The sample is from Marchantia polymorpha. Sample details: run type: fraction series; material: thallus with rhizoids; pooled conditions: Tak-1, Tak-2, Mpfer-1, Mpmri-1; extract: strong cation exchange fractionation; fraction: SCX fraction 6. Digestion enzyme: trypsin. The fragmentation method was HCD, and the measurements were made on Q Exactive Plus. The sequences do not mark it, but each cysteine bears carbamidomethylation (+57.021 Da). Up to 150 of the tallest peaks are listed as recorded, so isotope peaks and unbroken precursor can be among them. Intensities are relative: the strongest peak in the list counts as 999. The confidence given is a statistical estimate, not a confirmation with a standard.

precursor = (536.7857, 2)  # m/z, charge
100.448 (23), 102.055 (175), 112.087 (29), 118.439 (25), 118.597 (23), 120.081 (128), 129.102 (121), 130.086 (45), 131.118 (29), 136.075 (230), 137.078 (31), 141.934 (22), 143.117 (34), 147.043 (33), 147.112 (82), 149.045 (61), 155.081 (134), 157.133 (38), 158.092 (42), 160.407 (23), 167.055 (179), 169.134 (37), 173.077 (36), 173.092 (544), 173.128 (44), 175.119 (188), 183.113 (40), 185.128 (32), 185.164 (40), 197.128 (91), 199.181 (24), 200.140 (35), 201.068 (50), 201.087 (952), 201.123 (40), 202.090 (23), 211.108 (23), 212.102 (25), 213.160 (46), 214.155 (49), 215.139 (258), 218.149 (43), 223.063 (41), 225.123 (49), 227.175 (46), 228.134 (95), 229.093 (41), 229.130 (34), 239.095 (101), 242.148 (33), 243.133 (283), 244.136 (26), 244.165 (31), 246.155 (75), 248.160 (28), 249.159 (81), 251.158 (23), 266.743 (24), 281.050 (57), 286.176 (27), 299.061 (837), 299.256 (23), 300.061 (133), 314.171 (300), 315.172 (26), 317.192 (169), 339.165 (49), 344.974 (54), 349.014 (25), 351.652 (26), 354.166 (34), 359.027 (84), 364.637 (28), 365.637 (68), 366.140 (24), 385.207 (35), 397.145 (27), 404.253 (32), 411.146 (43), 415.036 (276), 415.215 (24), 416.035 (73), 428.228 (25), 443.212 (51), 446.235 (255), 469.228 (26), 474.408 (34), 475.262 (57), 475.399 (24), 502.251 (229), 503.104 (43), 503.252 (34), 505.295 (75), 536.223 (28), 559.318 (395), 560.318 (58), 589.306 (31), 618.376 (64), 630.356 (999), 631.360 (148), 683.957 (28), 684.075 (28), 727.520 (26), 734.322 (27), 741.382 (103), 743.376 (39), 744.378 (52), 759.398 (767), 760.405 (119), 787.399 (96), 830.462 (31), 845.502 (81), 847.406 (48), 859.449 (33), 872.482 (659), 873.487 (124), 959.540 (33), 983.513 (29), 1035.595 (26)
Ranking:
  AELEALEAAR: 0.99
Modifications: none; Calculated monoisotopic mass: 1071.5560 Da; Observed mass: 1071.557 Da
Peak assignments:
102.055 imm E
112.087 imm R-NH3
157.133 int. AL-CO
158.092 y1-NH3
173.092 a2
175.119 y1
185.128 int. AL
201.087 b2
202.090 b2 isotope
215.139 int. EL-CO
225.123 int. EL-H2O
229.130 y2-NH3
243.133 int. EL
244.136 int. EL isotope
246.155 y2
286.176 a3
314.171 b3
315.172 b3 isotope
317.192 y3
385.207 int. ALEA
415.215 a4
428.228 y4-H2O
443.212 b4
446.235 y4
559.318 y5
560.318 y5 isotope
630.356 y6
631.360 y6 isotope
741.382 y7-H2O
759.398 y7
760.405 y7 isotope
872.482 y8
873.487 y8 isotope
983.513 y9-H2O